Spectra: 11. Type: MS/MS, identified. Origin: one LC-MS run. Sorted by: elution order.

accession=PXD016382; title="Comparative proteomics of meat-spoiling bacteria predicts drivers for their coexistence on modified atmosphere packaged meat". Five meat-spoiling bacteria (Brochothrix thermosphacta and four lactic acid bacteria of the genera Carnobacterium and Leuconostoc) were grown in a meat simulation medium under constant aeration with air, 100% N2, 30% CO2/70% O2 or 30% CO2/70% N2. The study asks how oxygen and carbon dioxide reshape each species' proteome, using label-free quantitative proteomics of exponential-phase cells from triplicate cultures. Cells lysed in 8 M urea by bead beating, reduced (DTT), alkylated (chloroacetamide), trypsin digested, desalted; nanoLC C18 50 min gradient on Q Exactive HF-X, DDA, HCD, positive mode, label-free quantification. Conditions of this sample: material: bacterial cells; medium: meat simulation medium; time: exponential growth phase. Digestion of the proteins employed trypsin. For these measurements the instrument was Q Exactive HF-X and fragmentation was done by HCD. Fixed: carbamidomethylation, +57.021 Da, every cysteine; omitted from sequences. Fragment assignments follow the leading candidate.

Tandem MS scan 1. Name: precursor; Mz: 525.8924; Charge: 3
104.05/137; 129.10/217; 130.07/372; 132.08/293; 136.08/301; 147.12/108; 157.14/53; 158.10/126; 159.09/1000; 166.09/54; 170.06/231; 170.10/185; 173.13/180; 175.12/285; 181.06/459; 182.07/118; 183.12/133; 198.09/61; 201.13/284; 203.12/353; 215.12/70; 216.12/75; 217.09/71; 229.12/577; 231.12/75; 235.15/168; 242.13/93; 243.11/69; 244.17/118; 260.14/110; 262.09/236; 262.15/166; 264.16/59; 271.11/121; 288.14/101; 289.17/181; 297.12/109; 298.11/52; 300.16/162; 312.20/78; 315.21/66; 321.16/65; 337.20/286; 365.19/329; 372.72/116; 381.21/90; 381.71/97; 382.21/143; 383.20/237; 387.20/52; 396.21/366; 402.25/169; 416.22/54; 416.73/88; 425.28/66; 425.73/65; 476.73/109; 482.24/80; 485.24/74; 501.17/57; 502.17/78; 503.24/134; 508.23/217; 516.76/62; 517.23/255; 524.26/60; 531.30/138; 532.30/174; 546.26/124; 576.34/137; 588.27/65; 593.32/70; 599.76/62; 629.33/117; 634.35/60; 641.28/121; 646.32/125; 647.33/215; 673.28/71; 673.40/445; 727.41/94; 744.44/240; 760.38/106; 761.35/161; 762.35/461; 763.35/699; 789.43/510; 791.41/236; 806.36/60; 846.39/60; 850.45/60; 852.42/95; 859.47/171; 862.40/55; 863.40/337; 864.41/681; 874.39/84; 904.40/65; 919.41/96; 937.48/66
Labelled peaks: y1 +R at 175.12 | y4 +HEM[Oxidation] at 588.27 | y6 +QF at 863.40 | y9²⁺ +GDY at 599.76 | y10²⁺ +M[Oxidation] at 673.28 | b2 +MV at 231.12 | y3-CH4SO at 387.20 | y4-CH4SO at 524.26 | y10-CH4SO²⁺ at 641.28 | a2 at 203.12 | Imm-M at 104.05 | Imm-Y at 136.08
Hits:
  MVM[Oxidation]GDYQFHEM[Oxidation]R	0.90
Mods: oxidation on M3 and oxidation on M11 | Precursor error: +15.1 ppm | Protein: Histidine--tRNA ligase (hisS, A0AAW9JWI3) | Protein positions: 29-40 | Species: Carnobacterium maltaromaticum

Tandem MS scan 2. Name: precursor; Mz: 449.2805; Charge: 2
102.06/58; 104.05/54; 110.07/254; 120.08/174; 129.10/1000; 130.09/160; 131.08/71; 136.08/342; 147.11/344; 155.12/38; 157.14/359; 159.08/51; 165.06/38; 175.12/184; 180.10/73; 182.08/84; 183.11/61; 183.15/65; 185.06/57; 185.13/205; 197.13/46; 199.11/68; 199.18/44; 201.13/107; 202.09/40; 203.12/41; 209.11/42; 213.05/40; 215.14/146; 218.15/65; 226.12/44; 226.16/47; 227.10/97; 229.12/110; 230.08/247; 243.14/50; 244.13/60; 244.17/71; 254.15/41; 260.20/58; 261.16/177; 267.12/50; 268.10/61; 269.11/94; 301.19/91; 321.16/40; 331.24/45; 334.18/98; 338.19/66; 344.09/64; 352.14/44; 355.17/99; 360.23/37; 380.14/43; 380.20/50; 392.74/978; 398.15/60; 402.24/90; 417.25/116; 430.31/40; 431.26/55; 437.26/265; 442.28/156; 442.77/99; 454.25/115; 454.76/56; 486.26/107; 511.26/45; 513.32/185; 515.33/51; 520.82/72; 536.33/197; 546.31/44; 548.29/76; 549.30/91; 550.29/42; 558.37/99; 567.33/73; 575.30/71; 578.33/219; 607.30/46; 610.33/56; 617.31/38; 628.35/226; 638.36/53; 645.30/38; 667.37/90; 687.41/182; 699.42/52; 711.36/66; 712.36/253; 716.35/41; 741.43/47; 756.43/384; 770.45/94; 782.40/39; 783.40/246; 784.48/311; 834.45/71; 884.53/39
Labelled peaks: y1 +K at 147.11 | y2 +A at 218.15 | y3 +L at 331.24 | y4 +V at 430.31 | y5 +Q at 558.37 | y6 +E at 687.41 | y7 +P at 784.48 | y7²⁺ at 392.74 | b5 at 567.33 | y1-H2O at 129.10 | y1-NH3 at 130.09 | y2-NH3 at 201.13 | b5-NH3 at 550.29 | a2 at 183.15 | Imm-E at 102.06
Hits:
  IPEQVLAK	0.99
Mods: none | Precursor error: +14.8 ppm | Protein: Nuclease SbcCD subunit C (RAK27_05725, A0AAW9JS82) | Protein positions: 94-101 | Species: Carnobacterium maltaromaticum
Probably co-isolated: GTIDAPIGR (2+), giving b2 at 159.08 | y1 at 175.12 | y4 at 442.28 | y5 at 513.32 | y6 at 628.35 | y7 at 741.43

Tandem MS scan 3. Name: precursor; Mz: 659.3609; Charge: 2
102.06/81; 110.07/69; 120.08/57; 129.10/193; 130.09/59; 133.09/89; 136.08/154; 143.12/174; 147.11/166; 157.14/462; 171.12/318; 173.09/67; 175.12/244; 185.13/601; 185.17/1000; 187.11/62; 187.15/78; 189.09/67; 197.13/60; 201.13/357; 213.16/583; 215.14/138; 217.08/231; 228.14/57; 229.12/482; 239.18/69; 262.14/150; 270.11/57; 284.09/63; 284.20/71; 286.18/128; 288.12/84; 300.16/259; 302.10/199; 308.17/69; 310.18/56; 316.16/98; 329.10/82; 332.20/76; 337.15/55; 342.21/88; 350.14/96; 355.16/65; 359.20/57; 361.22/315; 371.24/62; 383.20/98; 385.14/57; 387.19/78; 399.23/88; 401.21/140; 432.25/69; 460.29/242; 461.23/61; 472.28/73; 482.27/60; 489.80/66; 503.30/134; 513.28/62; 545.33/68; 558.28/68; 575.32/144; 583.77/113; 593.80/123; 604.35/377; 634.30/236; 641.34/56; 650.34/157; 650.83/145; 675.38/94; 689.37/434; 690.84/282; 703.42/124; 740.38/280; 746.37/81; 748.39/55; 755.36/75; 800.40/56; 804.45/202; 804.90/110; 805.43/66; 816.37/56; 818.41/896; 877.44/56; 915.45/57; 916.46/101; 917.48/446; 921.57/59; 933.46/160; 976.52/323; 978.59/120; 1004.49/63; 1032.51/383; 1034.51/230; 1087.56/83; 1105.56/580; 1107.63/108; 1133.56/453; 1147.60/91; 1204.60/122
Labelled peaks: y1 +K at 147.11 | y3 +AN at 332.20 | y6 +TIE at 675.38 | y8 +EE at 933.46 | y9 +T at 1034.51 | y10 +L at 1147.60 | b2 +VA at 171.12 | b3 +L at 284.20 | y1-H2O at 129.10 | y1-NH3 at 130.09 | y8-H2O at 915.45 | a2 at 143.12 | Imm-E at 102.06
Hits:
  VALTEETIEANK	0.90
Mods: none | Precursor error: +18.9 ppm | Protein: Glucosamine-6-phosphate deaminase (nagB, A0AAW9K6A6) | Protein positions: 146-157 | Species: Carnobacterium maltaromaticum
Probably co-isolated: LVEGDTVTGTVAR (2+), giving y1 at 175.12 | b2 at 213.16 | b3 at 342.21 | b4 at 399.23 | y5 at 503.30 | y6 at 604.35 | y7 at 703.42 | y10 at 976.52 | y11 at 1105.56

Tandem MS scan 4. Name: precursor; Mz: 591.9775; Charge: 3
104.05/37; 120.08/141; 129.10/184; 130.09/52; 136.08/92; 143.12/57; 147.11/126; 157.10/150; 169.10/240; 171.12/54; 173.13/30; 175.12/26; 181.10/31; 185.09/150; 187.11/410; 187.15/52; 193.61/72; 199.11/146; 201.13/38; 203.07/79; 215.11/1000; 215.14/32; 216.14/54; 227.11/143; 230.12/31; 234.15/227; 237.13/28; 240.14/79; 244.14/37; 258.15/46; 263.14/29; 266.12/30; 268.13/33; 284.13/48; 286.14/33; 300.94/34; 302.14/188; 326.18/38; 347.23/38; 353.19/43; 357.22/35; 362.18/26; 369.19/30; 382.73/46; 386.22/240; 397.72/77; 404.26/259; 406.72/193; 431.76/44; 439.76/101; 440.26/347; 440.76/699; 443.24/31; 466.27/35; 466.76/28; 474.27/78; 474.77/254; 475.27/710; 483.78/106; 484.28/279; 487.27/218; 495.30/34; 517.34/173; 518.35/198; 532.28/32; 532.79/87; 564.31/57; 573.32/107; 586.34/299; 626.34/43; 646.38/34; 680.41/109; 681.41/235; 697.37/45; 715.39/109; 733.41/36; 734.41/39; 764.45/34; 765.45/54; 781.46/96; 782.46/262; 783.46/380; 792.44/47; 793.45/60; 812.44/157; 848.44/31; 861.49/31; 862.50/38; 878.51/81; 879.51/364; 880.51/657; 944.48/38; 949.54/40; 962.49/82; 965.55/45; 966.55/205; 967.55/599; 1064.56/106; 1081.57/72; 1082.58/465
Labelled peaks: y1 +R at 175.12 | y4 +PGG at 386.22 | y4²⁺ at 193.61 | y5 +T at 487.27 | y5²⁺ at 244.14 | y6 +V at 586.34 | y7 +E at 715.39 | y8 +P at 812.44 | y8²⁺ at 406.72 | b2 +EK at 258.15 | b3 +V at 357.22 | b8 at 848.44 | b9 +N at 962.49 | y4-NH3 at 369.19 | y7-H2O at 697.37 | y8-H2O²⁺ at 397.72 | b2-H2O at 240.14 | b4-NH3²⁺ at 199.11 | b5-H2O at 495.30 | b6-H2O at 626.34 | b9-H2O at 944.48 | Imm-M at 104.05 | Imm-F at 120.08
Hits:
  EKVGVMFGNPEVTPGGR	0.99
Mods: none | Precursor error: +12.8 ppm | Protein: Protein RecA (recA, A0AAW9K4X1) | Protein positions: 196-212 | Species: Carnobacterium maltaromaticum

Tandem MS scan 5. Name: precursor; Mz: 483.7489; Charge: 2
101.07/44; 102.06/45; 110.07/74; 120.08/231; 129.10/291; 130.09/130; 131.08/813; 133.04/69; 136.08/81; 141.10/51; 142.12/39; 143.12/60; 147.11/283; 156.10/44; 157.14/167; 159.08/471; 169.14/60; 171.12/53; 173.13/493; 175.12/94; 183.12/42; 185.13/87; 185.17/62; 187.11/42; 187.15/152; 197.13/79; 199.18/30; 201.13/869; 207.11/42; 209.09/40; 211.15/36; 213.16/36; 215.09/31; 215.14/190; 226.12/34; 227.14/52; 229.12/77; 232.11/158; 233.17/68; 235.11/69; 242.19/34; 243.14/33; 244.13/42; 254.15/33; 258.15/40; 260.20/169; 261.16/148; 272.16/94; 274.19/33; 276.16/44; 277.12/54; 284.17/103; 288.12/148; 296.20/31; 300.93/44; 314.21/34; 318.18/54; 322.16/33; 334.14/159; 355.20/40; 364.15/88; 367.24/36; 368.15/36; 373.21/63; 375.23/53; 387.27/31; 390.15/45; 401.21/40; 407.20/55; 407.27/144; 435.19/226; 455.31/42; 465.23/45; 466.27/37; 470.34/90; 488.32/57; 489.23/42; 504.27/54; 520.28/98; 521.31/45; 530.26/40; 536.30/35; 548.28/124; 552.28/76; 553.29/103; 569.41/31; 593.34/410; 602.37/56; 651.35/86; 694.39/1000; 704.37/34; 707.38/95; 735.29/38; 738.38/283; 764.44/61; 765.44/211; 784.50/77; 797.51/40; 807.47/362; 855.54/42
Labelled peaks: y1 +K at 147.11 | y2 +E at 276.16 | y3 +V at 375.23 | y4 +E at 504.27 | y6 +SF at 738.38 | b2 +DI at 229.12 | y1-H2O at 129.10 | y1-NH3 at 130.09 | y2-H2O at 258.15 | a2 at 201.13 | Imm-E at 102.06 | Imm-F at 120.08
Hits:
  DISFEVEK	0.98
Mods: none | Precursor error: +13.1 ppm | Protein: ABC transporter ATP-binding protein (RAK27_15620, A0AAW9K777) | Protein positions: 20-27 | Species: Carnobacterium maltaromaticum

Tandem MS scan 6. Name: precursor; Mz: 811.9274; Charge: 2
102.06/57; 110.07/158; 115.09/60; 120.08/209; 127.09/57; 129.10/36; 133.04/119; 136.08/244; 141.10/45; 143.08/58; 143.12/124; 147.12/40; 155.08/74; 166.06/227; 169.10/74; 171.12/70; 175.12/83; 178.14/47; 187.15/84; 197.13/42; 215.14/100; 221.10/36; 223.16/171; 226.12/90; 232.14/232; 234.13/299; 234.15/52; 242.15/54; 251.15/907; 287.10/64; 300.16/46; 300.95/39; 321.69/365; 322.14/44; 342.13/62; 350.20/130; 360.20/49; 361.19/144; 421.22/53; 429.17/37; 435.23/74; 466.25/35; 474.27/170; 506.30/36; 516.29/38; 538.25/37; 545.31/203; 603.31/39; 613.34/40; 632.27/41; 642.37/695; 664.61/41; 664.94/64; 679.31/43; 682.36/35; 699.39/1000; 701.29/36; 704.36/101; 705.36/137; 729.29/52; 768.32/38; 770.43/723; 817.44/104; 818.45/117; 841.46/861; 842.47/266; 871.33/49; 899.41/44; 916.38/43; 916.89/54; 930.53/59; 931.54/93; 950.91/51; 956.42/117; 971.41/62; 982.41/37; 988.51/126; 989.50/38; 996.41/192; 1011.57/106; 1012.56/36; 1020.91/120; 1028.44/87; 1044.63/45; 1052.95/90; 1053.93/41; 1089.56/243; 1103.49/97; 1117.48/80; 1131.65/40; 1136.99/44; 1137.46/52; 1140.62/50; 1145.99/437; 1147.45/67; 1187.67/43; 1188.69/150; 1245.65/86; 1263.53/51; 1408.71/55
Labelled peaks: y1 +K at 147.12 | y2 +S at 234.15 | y5 +HEI at 613.34 | y7²⁺ +PM at 421.22 | y8 +F at 988.51 | y9 +T at 1089.56 | y11 +GV at 1245.65 | y12 +Y at 1408.71 | b2 +LT at 215.14 | b4 +YG at 435.23 | y1-H2O at 129.10 | b2-H2O at 197.13 | b3-H2O at 360.20 | b5-H2O at 516.29 | a2 at 187.15 | Imm-E at 102.06 | Imm-H at 110.07 | Imm-F at 120.08 | Imm-Y at 136.08
Hits:
  LTYGVTFPMHEISK	0.90
Mods: none | Precursor error: +14.1 ppm | Protein: Glutathione peroxidase (RAK27_12795, A0AAW9JW64) | Protein positions: 82-95 | Species: Carnobacterium maltaromaticum

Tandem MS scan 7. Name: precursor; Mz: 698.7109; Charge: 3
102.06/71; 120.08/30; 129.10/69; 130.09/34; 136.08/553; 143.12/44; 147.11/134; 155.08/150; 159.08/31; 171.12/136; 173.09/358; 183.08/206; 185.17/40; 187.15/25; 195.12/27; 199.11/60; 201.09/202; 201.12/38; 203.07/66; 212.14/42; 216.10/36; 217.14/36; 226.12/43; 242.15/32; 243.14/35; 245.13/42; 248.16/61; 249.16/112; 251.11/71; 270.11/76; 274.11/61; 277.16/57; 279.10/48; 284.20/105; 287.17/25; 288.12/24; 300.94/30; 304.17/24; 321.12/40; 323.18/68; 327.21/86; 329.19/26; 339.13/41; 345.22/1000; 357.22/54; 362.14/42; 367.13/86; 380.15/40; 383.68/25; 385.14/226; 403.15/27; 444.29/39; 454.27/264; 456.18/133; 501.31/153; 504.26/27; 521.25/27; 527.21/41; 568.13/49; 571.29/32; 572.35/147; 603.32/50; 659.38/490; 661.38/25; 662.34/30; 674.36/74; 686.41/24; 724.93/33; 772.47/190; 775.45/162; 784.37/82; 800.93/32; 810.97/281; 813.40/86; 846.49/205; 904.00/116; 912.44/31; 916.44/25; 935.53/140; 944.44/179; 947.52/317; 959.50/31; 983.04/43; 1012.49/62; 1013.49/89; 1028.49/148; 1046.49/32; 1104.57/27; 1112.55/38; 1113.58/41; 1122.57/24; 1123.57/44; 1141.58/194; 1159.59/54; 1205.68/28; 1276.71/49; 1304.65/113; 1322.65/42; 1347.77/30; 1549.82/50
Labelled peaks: y1 +K at 147.11 | y2 +T at 248.16 | y3 +P at 345.22 | y4 +V at 444.29 | y5 +G at 501.31 | y6 +A at 572.35 | y7 +S at 659.38 | y8 +L at 772.47 | y9 +Y at 935.53 | y13²⁺ at 724.93 | y14²⁺ +T at 775.45 | y15²⁺ +A at 810.97 | y16²⁺ +A at 846.49 | y17²⁺ +D at 904.00 | y18²⁺ +S at 947.52 | y19²⁺ +A at 983.04 | b2 +EA at 201.09 | b3 +S at 288.12 | b4 +D at 403.15 | b10 at 1046.49 | b11 +I at 1159.59 | b12 +Y at 1322.65 | y1-H2O at 129.10 | y1-NH3 at 130.09 | y3-H2O at 327.21 | y5-H2O²⁺ at 242.15 | b2-H2O at 183.08 | b3-H2O at 270.11 | b4-H2O at 385.14 | b5-H2O at 456.18 | b6-H2O at 527.21 | b8-H2O at 784.37 | b10-H2O at 1028.49 | b11-H2O at 1141.58 | b11-H2O²⁺ at 571.29 | b12-H2O at 1304.65 | a1 at 102.06 | a2 at 173.09 | internal AS at 159.08 | internal PT-CO at 171.12 | internal PT at 199.11 | internal SD at 203.07 | internal SAG at 216.10 | internal PF at 245.13 | internal IY-CO at 249.16 | internal ASD at 274.11 | internal IY at 277.16 | Imm-F at 120.08 | Imm-Y at 136.08
Hits:
  EASDAATRPFIYLSAGVPTK	0.99
Mods: none | Precursor error: +15.1 ppm | Protein: Tagatose 1,6-diphosphate aldolase (lacD, A0AAW9JLI2) | Protein positions: 242-261 | Species: Carnobacterium maltaromaticum

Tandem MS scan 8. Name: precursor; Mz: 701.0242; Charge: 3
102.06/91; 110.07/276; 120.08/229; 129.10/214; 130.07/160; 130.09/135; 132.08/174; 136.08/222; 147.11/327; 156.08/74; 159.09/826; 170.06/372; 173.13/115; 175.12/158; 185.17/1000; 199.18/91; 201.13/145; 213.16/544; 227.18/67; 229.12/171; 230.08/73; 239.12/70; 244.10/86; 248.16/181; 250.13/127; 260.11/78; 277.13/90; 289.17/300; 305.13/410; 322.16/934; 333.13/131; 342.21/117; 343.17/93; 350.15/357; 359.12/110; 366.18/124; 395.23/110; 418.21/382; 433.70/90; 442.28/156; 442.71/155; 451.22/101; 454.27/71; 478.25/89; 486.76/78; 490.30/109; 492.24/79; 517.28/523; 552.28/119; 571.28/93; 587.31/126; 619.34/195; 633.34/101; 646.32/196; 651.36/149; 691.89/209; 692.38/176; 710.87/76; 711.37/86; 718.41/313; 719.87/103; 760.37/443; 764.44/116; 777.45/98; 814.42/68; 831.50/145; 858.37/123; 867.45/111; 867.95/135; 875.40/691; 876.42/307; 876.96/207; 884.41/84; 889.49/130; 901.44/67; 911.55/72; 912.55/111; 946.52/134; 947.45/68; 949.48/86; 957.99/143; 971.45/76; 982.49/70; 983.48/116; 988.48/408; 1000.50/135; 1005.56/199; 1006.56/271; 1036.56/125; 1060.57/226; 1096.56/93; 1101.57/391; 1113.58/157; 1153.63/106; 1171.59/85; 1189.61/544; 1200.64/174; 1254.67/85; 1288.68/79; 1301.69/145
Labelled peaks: y1 +R at 175.12 | y2 +N at 289.17 | y3 +E at 418.21 | y4 +V at 517.28 | y5 +E at 646.32 | y6 +N at 760.37 | y7 +D at 875.40 | y8 +L at 988.48 | y9 +L at 1101.57 | y10 +V at 1200.64 | y11 +T at 1301.69 | y12²⁺ +H at 719.87 | y16²⁺ at 957.99 | b2 +WY at 350.15 | b7 at 901.44 | b7²⁺ at 451.22 | b8 +V at 1000.50 | b9 +L at 1113.58 | y7-NH3 at 858.37 | y8-NH3 at 971.45 | y12-H2O²⁺ at 710.87 | y15-H2O²⁺ at 867.45 | y15-NH3²⁺ at 867.95 | y16-NH3²⁺ at 949.48 | b8-H2O at 982.49 | a2 at 322.16 | internal LDN at 343.17 | internal DNE at 359.12 | Imm-E at 102.06 | Imm-H at 110.07 | Imm-Y at 136.08 | Imm-W at 159.09 | y12-H2O²⁺ isotope at 711.37
Hits:
  WYLAEHTVLLDNEVENR	0.99
Mods: none | Precursor error: +11.0 ppm | Protein: S4 domain-containing protein YaaA (yaaA, A0AAW9JVV7) | Protein positions: 32-48 | Species: Carnobacterium maltaromaticum
Probably co-isolated: IVENDIVETLEK (2+), giving y1 at 147.11 | b2 at 213.16 | b3 at 342.21 | b5 at 571.28 | y5 at 619.34 | y6 at 718.41 | y7 at 831.50 | y8 at 946.52 | y9 at 1060.57 | y10 at 1189.61 | y11 at 1288.68

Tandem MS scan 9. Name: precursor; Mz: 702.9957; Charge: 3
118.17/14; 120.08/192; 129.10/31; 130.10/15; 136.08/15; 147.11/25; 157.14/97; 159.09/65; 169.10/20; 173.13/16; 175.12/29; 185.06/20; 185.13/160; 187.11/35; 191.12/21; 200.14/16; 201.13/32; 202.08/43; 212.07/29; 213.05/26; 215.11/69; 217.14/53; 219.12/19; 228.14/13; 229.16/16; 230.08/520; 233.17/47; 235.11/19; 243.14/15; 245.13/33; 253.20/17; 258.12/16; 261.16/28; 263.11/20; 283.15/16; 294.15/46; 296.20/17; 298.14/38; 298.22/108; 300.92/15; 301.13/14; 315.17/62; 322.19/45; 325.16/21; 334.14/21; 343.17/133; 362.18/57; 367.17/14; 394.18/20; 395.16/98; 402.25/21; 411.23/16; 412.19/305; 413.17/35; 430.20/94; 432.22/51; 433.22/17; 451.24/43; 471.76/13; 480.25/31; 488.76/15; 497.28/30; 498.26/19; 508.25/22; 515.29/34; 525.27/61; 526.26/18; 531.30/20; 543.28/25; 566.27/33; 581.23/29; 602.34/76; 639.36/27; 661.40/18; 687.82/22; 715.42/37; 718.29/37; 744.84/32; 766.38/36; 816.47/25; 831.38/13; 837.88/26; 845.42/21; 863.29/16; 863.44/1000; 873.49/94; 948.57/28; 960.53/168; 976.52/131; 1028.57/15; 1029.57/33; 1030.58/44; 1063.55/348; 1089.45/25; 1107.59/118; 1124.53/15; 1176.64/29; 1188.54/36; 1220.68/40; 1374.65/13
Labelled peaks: y1 +K at 147.11 | y2 +M[Oxidation] at 294.15 | y5 +GDD at 581.23 | y6 +H at 718.29 | y7 +I at 831.38 | y10 +VEE at 1188.54 | y12²⁺ +SV at 687.82 | y13²⁺ +N at 744.84 | y14²⁺ +W at 837.88 | b2 +VD at 215.11 | b3 +F at 362.18 | b4 +A at 433.22 | y1-H2O at 129.10 | y10-CH4SO at 1124.53 | a2 at 187.11 | Imm-F at 120.08 | Imm-W at 159.09
Hits:
  VDFAWNSVVEEIHGDDM[Oxidation]K	0.90
Mods: oxidation on M17 | Precursor error: +13.7 ppm | Protein: Thioredoxin reductase (trxB, A0AAW9K8Y7) | Protein positions: 197-214 | Species: Carnobacterium maltaromaticum
Probably co-isolated: DNISLPSIDEFR (2+), giving y1 at 175.12 | b2 at 230.08 | y2 at 322.19 | b3 at 343.17 | b4 at 430.20 | y3 at 451.24 | b5 at 543.28 | y4 at 566.27 | y6 at 766.38 | y7 at 863.44 | y8 at 976.52 | y9 at 1063.55 | y10 at 1176.64

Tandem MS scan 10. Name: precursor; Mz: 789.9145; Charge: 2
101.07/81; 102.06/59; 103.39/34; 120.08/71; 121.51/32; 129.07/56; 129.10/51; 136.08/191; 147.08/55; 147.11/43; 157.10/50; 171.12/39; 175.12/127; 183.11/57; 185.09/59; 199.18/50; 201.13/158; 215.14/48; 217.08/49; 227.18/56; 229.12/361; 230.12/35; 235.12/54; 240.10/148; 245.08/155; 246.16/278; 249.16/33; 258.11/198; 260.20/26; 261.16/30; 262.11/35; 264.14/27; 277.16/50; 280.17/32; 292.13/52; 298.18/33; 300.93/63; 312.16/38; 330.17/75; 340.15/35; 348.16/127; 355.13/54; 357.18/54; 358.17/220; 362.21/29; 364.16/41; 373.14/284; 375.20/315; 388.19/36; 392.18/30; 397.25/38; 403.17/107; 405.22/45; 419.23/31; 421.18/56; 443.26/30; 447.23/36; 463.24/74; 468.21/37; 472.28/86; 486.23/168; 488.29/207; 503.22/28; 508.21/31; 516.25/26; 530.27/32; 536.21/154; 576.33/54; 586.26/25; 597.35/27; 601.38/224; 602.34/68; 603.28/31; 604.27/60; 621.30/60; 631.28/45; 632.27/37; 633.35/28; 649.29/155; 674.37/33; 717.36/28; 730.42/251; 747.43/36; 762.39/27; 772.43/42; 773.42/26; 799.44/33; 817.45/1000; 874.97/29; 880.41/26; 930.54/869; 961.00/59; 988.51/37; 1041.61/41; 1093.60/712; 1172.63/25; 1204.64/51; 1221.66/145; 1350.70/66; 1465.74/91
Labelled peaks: y1 +R at 175.12 | y2 +A at 246.16 | y3 +E at 375.20 | y4 +I at 488.29 | y5 +I at 601.38 | y6 +E at 730.42 | y7 +S at 817.45 | y8 +L at 930.54 | y9 +Y at 1093.60 | y10 +Q at 1221.66 | y11 +E at 1350.70 | y12 +D at 1465.74 | b2 +ID at 229.12 | b3 +E at 358.17 | b4 +Q at 486.23 | b5 +Y at 649.29 | y7-H2O at 799.44 | y10-NH3 at 1204.64 | b3-H2O at 340.15 | b4-H2O at 468.21 | b5-H2O at 631.28 | b5-NH3 at 632.27 | a2 at 201.13 | a3 at 330.17 | a5 at 621.30 | internal II-CO at 199.18 | internal SE at 217.08 | internal II at 227.18 | internal EQ-H2O at 240.10 | internal DE at 245.08 | internal YL-CO at 249.16 | internal EQ at 258.11 | internal QY-CO at 264.14 | internal YL at 277.16 | internal QY at 292.13 | internal DEQ-H2O at 355.13 | internal DEQ at 373.14 | internal EQY-H2O at 403.17 | internal QYL at 405.22 | internal EQY at 421.18 | internal LSEI at 443.26 | internal DEQY at 536.21 | Imm-Q at 101.07 | Imm-E at 102.06 | Imm-Y at 136.08
Hits:
  IDEQYLSEIIEAR	0.99
Mods: none | Precursor error: +13.1 ppm

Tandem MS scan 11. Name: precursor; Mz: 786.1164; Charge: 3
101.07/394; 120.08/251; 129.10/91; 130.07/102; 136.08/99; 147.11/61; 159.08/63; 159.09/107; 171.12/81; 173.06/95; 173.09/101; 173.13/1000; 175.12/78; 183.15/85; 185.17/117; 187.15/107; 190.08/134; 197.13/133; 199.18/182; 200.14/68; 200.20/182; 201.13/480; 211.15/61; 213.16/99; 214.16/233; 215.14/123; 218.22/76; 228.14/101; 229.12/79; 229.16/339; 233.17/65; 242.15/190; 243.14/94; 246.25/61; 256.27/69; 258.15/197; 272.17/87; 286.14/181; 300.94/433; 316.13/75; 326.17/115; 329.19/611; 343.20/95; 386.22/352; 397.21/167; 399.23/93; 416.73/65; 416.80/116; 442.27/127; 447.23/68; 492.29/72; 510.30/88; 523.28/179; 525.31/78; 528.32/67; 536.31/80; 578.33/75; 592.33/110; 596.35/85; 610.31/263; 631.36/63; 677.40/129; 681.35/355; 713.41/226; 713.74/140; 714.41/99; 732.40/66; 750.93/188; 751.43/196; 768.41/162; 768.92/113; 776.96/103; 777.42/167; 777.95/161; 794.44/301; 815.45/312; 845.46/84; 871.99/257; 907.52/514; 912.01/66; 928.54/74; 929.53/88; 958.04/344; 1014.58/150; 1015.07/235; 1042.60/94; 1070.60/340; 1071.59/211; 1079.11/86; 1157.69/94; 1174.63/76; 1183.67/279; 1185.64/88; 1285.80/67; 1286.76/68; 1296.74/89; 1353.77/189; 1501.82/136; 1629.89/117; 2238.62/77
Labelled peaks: y1 +R at 175.12 | y3 +PN at 386.22 | y4 +H at 523.28 | y5 +S at 610.31 | y6 +A at 681.35 | y7 +L at 794.44 | y8 +L at 907.52 | y9 +Y at 1070.60 | y10 +L at 1183.67 | y10²⁺ at 592.33 | y11 +I at 1296.74 | y12 +G at 1353.77 | y12²⁺ at 677.40 | y13²⁺ +F at 750.93 | y14 +E at 1629.89 | y14²⁺ at 815.45 | y15²⁺ +L at 871.99 | y17²⁺ +TA at 958.04 | y18²⁺ +L at 1014.58 | b2 +SI at 201.13 | b3 +Q at 329.19 | b4 +L at 442.27 | b12 at 1286.76 | y7-NH3 at 777.42 | b5-H2O at 525.31 | b6-H2O at 596.35 | a2 at 173.13 | internal AS at 159.08 | internal GI at 171.12 | internal TA at 173.09 | internal LT-CO at 187.15 | internal LT-H2O at 197.13 | internal IQ-CO at 214.16 | internal LT at 215.14 | internal IQ at 242.15 | internal LE at 243.14 | internal QLT at 343.20 | internal LEFG at 447.23 | Imm-Q at 101.07 | Imm-F at 120.08 | Imm-Y at 136.08 | y13²⁺ isotope at 751.43
Hits:
  SIQLTALEFGILYLLASHPNR	0.99
Mods: none | Precursor error: +13.7 ppm | Protein: Response regulator transcription factor (RAK27_15070, A0AAW9JWJ3) | Protein positions: 152-172 | Species: Carnobacterium maltaromaticum